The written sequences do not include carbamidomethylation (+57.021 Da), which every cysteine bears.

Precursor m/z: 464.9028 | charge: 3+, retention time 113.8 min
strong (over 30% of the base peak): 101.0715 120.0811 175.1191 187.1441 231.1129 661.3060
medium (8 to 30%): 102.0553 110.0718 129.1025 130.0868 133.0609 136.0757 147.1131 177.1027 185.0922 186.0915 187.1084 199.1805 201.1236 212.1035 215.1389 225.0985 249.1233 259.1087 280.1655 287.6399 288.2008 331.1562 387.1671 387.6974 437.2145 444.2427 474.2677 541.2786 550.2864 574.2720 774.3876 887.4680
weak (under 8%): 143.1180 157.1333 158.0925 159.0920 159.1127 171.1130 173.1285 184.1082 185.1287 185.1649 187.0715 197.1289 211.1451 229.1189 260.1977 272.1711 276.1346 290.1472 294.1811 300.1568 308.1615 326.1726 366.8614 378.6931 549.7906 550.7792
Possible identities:
1. EFQTLLSHFDR	near certain, 99%
Modifications: none | Elemental formula: C63H93N17O19 | Theoretical neutral mass: 1391.6834 Da | Precursor mass error: +2.3 ppm | Explained intensity: 62% | Organism: Caenorhabditis elegans | Residues the ladder does not order: E1-T4
Explained peaks: 120.0811 imm F, 661.3060 y5, 175.1191 y1, 187.1441 internal-TL-CO, 101.0715 imm Q, 331.1562 y5++, 249.1233 a2, 287.6399 y4++, 437.2145 y3, 774.3876 y6, 110.0718 imm H, 387.6974 y6++, 574.2720 y4, 215.1389 internal-TL, 259.1087 b2-H2O, 201.1236 internal-LS, 102.0553 a1, 444.2427 y7++, 387.1671 b3-H2O, 887.4680 y7, 225.0985 internal-SH, 550.2864 y9-NH3++, 549.7906 y9-H2O++, 173.1285 internal-LS-CO, 276.1346 internal-FQ, 197.1289 internal-TL-H2O, 290.1472 y2, 158.0925 y1-NH3, 378.6931 y6-H2O++

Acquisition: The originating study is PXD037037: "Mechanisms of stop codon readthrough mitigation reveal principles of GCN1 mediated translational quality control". The study covers Caenorhabditis elegans and Homo sapiens. The protease here was trypsin. Mass spectrometer: Q Exactive HF. Fragmentation method: HCD.